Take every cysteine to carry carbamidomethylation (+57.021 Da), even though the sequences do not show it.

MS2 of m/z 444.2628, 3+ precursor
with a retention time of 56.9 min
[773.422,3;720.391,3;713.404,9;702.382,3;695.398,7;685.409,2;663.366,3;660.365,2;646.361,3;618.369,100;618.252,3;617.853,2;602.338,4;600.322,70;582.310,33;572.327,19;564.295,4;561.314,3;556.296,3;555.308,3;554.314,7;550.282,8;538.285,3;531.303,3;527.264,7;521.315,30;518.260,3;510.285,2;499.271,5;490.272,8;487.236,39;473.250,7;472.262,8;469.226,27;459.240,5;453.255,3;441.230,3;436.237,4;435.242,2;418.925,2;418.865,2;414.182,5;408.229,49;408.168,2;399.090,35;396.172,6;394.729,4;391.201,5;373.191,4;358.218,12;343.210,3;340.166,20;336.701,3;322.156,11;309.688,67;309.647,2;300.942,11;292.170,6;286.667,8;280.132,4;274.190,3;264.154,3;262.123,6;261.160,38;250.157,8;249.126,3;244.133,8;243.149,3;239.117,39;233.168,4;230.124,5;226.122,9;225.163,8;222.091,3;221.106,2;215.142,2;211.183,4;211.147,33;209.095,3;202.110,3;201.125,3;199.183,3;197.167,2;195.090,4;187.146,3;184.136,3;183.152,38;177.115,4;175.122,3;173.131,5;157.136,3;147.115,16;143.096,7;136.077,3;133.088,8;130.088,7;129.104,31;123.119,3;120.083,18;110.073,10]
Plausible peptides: {"THTFLLPLFNK": 0.99}
PTMs: none; Formula: C65H99N15O15; Calculated mass: 1329.7445 Da; Share of listed intensity explained: 71%; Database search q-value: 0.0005; Observed mass: 1329.767 Da; Order not shown by the fragments: T1-H2
Ion assignments: y5 (618.369) | b5 (600.322) | y5^2 (309.688) | y3 (408.229) | b4 (487.236) | b2 (239.117) | int LP-CO (183.152) | y2 (261.160) | int LP (211.147) | b5-H2O (582.310) | y1-H2O (129.104) | y4 (521.315) | b4-H2O (469.226) | b3 (340.166) | a5 (572.327) | F immonium (120.083) | y1 (147.115) | int PLF (358.218) | b3-H2O (322.156) | H immonium (110.073) | b6 (713.404) | int PLFN (472.262) | y2-NH3 (244.133) | y1-NH3 (130.088) | b6-H2O (695.398) | int FN (262.123) | int HTFL (499.271) | y3-NH3 (391.201) | a4 (459.240) | y2-H2O (243.149) | int TF (249.126) | b2-H2O (221.106) | a6 (685.409)

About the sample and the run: Recorded for this sample: material: bacterial cells; medium: meat simulation medium; time: exponential growth phase. Digestion protease: trypsin. Fragmentation was carried out by HCD, with Q Exactive HF-X as the instrument.